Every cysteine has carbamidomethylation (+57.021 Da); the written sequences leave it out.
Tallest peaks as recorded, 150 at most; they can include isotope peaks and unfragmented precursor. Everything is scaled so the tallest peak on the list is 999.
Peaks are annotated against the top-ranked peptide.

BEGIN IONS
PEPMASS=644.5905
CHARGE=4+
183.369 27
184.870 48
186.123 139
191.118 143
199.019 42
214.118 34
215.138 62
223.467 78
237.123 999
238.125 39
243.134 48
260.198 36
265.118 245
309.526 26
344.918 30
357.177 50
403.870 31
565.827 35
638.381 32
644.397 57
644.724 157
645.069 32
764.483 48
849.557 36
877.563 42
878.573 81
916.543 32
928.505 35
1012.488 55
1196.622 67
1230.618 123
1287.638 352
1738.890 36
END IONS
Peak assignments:
- 1196.622: y11
- 928.505: y17 2+
- 265.118: b2
- 237.123: a2
- 186.123: GK internal
- 214.118: NV internal
- 215.138: IE-CO internal
- 243.134: IE internal
- 357.177: IEN internal
- 238.125: a2 iso1
Suggested sequence: TYIENVLDGKFVPHGTHGINHVK
Probability correct: 60%
Precursor neutral mass: 2574.333 Da

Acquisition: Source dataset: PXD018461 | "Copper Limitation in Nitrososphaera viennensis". Sample source (organism): Nitrososphaera viennensis EN76. The sample: strain: EN76; material: cells; treatment: copper limitation (TETA chelator); time: 13 days; extract: TRIzol protein extract. Enzyme used for proteolysis: trypsin. Mass spectrometer: Q Exactive Plus. Fragment m/z values are singly charged equivalents where a charge could be assigned, and as recorded otherwise.